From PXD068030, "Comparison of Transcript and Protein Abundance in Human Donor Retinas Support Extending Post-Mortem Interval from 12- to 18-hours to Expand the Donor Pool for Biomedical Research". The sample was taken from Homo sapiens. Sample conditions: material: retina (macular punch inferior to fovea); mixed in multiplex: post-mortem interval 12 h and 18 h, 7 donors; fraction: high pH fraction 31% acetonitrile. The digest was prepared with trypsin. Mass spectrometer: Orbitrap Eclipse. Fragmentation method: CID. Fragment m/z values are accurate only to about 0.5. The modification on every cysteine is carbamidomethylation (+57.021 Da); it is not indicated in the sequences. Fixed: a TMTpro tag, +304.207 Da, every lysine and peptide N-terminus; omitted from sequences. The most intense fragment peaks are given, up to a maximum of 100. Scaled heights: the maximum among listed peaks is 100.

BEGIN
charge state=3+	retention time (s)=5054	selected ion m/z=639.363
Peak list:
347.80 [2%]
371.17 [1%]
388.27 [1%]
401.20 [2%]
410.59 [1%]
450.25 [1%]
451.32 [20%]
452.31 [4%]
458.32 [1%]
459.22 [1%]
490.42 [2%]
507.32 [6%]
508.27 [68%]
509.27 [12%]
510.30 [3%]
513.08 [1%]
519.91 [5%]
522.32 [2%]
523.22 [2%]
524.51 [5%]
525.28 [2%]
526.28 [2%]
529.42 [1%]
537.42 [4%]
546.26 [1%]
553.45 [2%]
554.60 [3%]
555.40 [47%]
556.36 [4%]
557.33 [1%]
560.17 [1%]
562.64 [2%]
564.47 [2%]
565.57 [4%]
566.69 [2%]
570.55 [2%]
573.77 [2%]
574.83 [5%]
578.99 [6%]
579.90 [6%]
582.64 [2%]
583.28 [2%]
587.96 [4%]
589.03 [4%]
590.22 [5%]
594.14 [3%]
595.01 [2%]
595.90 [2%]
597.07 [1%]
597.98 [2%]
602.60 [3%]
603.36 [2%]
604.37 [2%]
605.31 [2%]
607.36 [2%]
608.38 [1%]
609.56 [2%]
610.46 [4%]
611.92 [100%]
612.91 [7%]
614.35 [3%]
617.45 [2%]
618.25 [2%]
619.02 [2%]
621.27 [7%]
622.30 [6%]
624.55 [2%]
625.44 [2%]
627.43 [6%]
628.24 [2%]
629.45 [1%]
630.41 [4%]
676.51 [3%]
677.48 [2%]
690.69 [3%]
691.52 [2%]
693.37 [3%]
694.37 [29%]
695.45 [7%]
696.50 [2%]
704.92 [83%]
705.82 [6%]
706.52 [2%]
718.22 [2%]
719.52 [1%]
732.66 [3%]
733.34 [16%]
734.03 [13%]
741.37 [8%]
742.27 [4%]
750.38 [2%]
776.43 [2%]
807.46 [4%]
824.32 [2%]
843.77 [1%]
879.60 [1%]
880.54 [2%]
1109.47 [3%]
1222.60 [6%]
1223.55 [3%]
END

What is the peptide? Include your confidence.
1. AEGFTVEALWGK [99%]

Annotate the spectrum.
451.32 y1
452.31 y1 13C
508.27 y2
509.27 y2 13C
555.40 b8^2
604.37 y8^2
611.92 b9^2
694.37 y3
695.45 y3 13C
704.92 b10^2
733.34 b11^2
807.46 y4
1109.47 b8
1222.60 b9
1223.55 b9 13C

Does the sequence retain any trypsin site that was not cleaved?
None present.

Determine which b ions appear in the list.
b8, b9, b10 and b11.